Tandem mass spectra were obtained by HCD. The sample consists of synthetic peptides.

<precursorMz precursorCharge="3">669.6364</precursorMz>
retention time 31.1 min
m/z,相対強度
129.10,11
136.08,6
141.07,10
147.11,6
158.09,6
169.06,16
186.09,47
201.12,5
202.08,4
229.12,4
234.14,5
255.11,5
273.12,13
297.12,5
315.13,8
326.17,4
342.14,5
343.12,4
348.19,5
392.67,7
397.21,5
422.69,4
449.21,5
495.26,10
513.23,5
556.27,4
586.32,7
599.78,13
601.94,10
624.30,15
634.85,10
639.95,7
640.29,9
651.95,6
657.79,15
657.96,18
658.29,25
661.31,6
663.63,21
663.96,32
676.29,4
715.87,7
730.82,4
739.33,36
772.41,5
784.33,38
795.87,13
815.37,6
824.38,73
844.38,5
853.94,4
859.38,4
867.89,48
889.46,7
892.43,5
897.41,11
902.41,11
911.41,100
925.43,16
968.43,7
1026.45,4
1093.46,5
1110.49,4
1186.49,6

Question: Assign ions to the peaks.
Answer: 147.11: y1; 234.14: y2; 348.19: y3; 495.26: y4; 624.30: y5; 784.33: y6; 392.67: y6++; 897.41: y7; 449.21: y7++; 1026.45: y8; 1186.49: y9; 657.79: y10++; 739.33: y11++; 795.87: y12++; 824.38: y13++; 867.89: y14++; 911.41: y15++; 968.43: y16++; 186.09: b2; 273.12: b3; 1110.49: b10; 129.10: y1-H2O; 730.82: y11-NH3++; 815.37: y13-H2O++; 859.38: y14-NH3++; 902.41: y15-H2O++; 169.06: b2-NH3; 255.11: b3-H2O; 342.14: b4-H2O; 343.12: b4-NH3; 513.23: b6-NH3; 676.29: b7-NH3; 1093.46: b10-NH3; 158.09: a2; 663.63: p-H2O+++; 663.96: p-NH3+++; 202.08: int(NS); 136.08: imm Y; 658.29: y10++ iso1

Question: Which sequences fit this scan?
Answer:
#1 ANSSGLYKC[Carbamidomethyl]ELC[Carbamidomethyl]EFNSK | 99%

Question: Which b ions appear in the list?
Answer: b2, b3 and b10.

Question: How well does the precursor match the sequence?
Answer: The m/z should be 669.6364 in theory, so the error is 0.0 ppm.